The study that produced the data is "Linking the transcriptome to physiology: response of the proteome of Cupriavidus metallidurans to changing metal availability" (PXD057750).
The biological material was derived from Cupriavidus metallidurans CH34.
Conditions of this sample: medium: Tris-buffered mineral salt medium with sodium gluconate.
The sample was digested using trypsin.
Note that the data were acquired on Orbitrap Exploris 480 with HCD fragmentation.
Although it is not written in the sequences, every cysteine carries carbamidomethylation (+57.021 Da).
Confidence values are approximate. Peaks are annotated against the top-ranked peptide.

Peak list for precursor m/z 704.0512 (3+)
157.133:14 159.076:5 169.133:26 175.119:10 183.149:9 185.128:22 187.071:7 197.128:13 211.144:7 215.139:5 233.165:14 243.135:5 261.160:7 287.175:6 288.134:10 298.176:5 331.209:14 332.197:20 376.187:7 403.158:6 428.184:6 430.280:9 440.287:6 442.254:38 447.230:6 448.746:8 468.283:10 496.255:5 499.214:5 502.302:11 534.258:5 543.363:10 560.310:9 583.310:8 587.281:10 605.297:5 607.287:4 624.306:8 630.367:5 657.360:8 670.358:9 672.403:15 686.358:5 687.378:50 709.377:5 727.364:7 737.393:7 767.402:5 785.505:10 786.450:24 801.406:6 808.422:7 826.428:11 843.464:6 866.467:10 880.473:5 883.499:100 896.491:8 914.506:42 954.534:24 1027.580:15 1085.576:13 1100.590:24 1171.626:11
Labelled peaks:
175.119	y1
331.209	y3
430.280	y4
543.363	y5
672.403	y6
1100.590	y10
1171.626	y11
159.076	b2
727.364	b8
826.428	b9
499.214	b6-H2O
808.422	b9-H2O
Proposed peptide: TGTADAPLVLAGEELELVGVR 0.99
PTMs: none
Theoretical neutral mass: 2109.1317 Da
Precursor mass error: +0.0 ppm
Intensity explained: 16%
Bond coverage: 10 of 20
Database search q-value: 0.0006
From protein: Aminopeptidase N (pepN, Q1LQ14)
Neutral mass: 2109.132 Da
Residues the ladder does not order: T1-G2, T3-L8, G12-L15, G19-V20
Probable second peptide in the scan: IAFIDPLSGLMAPVGQNQLK [z=3] - b2 185.128, b3 332.197, y4 502.302, b5 560.310, b6 657.360, y6 687.378, y7 786.450, y8 883.499, y9 954.534, b10 1027.580, y10 1085.576